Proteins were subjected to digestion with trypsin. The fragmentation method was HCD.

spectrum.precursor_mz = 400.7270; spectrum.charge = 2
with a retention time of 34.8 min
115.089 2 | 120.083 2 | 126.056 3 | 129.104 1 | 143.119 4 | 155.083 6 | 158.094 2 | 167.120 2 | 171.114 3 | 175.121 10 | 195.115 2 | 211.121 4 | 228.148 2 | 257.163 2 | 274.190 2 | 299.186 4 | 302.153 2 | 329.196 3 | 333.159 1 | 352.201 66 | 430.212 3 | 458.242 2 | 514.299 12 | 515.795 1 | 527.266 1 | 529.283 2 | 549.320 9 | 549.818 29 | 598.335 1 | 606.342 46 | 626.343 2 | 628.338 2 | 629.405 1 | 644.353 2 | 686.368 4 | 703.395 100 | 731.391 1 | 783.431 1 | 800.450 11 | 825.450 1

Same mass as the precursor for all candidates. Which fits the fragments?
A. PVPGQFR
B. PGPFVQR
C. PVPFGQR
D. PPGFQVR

Answer: D
Matched b and y fragment ions: 3 for A, 5 for B, 3 for C and 8 for D.

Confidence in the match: 0.99
Peak assignments: 175.12 (y1) | 274.19 (y2) | 549.32 (y4) | 606.34 (y5) | 703.40 (y6) | 352.20 (y6++) | 195.12 (b2) | 527.27 (b5) | 158.09 (y1-NH3) | 257.16 (y2-NH3) | 686.37 (y6-NH3) | 167.12 (a2) | 800.45 (precursor) | 155.08 (internal PG) | 302.15 (internal PGF) | 333.16 (internal GFQ) | 430.21 (internal PGFQ) | 529.28 (internal PGFQV) | 120.08 (imm. F)